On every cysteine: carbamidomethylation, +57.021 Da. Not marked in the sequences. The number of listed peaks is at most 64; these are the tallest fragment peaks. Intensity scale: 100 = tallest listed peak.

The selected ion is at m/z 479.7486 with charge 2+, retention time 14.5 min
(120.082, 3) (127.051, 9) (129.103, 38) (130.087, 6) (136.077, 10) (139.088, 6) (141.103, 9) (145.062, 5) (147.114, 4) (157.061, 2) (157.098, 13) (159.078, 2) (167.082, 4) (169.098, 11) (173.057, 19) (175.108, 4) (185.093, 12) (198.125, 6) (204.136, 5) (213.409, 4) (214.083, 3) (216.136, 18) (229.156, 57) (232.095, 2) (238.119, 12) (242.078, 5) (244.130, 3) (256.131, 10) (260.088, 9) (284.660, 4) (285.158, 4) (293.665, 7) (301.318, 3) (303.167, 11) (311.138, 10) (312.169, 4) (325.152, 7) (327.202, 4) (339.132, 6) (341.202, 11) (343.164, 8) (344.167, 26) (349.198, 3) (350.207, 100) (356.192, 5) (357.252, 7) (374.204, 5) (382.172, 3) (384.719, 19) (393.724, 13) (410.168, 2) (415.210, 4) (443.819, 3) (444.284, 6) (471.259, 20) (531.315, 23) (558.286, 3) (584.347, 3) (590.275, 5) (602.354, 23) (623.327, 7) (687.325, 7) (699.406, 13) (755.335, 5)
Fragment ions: 229.156 y2 +PI | 357.252 y3 +K | 444.284 y4 +S | 531.315 y5 +S | 602.354 y6 +A | 699.406 y7 +P | 350.207 y7++ | 393.724 y8++ +S | 173.057 b2 +GD | 260.088 b3 +S | 584.347 y6-H2O | 341.202 y7-H2O++ | 384.719 y8-H2O++ | 242.078 b3-H2O | 339.132 b4-H2O | 410.168 b5-H2O | 145.062 a2 | 232.095 a3 | 141.103 int(PA-CO) | 157.098 int(SP-CO) | 159.078 int(AS) | 167.082 int(SP-H2O) | 169.098 int(PA) | 185.093 int(SP) | 198.125 int(SK-H2O) | 216.136 int(SK) | 238.119 int(SPA-H2O) | 256.131 int(SPA) | 285.158 int(SSK-H2O) | 303.167 int(SSK) | 343.164 int(SPAS) | 374.204 int(ASSK) | 471.259 int(PASSK)
Call: GDSPASSKPI
Confidence: 0.99
Elemental formula: C40H67N11O16; Mass error: +6.2 ppm; Matched intensity: 70%; Bonds covered: 7 of 9; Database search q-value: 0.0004; Taxon: Homo sapiens; Observed mass: 957.483 Da; Order not shown by the fragments: G1-D2, P9-I10

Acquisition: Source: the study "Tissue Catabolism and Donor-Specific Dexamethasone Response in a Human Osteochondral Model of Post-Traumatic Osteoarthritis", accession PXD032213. The biological material was derived from Homo sapiens. Conditions of this sample: material: explant culture medium; clinical group: normal (Collins grade 0-1); treatment: mechanical injury + TNF-alpha/IL-6/sIL-6R; dose: 60% strain impact; 25 ng/mL TNF-alpha + 50 ng/mL IL-6 + 250 ng/mL sIL-6R; time: pooled medium days 3-21; medium: low-glucose phenol red-free DMEM. Protein cleavage by trypsin. Fragmentation: HCD; instrument: Q Exactive HF-X.